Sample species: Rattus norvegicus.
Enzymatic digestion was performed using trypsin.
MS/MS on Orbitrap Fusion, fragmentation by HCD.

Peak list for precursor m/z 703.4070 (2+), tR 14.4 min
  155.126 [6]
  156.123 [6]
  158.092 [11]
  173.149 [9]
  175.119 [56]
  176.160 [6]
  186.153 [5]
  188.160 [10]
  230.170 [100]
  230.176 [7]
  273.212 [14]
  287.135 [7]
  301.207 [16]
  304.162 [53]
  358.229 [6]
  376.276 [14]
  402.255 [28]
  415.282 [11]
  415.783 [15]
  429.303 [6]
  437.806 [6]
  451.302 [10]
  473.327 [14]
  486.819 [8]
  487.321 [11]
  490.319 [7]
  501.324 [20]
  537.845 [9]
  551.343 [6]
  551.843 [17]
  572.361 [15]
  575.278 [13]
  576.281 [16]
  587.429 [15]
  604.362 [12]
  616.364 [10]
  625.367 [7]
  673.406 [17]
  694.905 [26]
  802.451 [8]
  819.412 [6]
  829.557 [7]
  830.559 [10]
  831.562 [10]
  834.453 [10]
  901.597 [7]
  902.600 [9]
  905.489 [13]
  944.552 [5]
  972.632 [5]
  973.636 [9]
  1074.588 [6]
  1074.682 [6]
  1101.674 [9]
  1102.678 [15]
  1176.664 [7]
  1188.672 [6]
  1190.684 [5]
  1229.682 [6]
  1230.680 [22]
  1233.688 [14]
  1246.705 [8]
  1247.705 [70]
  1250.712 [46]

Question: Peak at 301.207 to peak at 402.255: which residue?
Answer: The gap is 101.048, which matches threonine (T), residue mass 101.048.

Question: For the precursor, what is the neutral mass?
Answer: The m/z less the proton mass (1.00728), all multiplied by 2, is 1404.799 Da.

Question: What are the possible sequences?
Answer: (tmt)-ATVATENNK(tmt), 0.99

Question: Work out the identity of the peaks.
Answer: {"230.170": "whole tag", "273.212": "a1", "301.207": "b1", "376.276": "y1", "402.255": "b2", "473.327": "a3", "490.319": "y2", "501.324": "b3", "572.361": "b4", "604.362": "y3", "673.406": "b5", "802.451": "b6", "834.453": "y5", "905.489": "y6"}